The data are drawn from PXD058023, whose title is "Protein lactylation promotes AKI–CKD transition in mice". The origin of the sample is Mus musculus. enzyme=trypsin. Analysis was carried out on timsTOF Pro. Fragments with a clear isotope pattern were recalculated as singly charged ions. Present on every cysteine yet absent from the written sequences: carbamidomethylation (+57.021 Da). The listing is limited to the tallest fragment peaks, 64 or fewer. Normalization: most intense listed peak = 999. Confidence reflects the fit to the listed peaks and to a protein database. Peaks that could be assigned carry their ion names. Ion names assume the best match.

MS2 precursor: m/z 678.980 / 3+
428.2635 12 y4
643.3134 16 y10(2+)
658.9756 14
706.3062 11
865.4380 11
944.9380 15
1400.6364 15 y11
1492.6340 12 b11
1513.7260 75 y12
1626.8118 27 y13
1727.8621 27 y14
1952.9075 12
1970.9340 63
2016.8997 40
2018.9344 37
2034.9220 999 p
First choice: M[Oxidation]CTLIDK[hydroxyisobutyryl]FDEHDGPVR
P(correct): 0.35
Precursor neutral mass: 2033.918 Da